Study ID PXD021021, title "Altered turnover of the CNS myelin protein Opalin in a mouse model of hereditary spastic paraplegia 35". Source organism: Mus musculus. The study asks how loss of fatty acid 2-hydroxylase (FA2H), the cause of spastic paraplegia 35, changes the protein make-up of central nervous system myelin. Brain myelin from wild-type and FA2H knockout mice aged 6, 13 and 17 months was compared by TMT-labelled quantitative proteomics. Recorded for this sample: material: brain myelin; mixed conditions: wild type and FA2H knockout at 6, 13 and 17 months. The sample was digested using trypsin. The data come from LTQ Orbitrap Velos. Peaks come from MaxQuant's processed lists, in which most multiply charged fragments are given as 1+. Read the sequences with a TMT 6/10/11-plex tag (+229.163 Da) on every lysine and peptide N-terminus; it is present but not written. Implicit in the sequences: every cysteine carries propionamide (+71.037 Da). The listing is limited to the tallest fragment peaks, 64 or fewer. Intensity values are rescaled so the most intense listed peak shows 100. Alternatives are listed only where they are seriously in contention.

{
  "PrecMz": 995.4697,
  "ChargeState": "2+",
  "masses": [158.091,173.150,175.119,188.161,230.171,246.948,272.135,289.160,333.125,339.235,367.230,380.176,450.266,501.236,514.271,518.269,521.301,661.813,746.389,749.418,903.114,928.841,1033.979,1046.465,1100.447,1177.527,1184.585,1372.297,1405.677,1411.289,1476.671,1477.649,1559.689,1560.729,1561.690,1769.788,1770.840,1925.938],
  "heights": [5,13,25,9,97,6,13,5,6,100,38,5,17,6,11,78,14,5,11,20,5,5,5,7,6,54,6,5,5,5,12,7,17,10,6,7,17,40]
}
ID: HM(ox)ALDMGNEIDTQNR
Conf.: 99%
Modifications: oxidation on M2
Chemical formula: C77[13C]4H133N24[15N]O29S2
Theoretical neutral mass: 1988.9247 Da
Precursor error: +0.1 ppm
Share of listed intensity explained: 72%
Backbone bonds with an ion: 8 of 14
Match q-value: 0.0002
Protein match: Synaptosomal-associated protein 25 (Snap25, P60879)
Position in protein: 162-176
Order not shown by the fragments: A3-D5, M6-G7, N8-E9, I10-D11, T12-Q13
Annotation:
mz,ion
175.119,y1
289.160,y2
518.269,y4
746.389,y6
1177.527,y10
1476.671,y13
367.230,b1
514.271,b2
501.236,b7²⁺
158.091,y1-NH3
272.135,y2-NH3
450.266,b2-CH4SO
521.301,b3-CH4SO
749.418,b5-CH4SO
339.235,a1
230.171,cleaved tag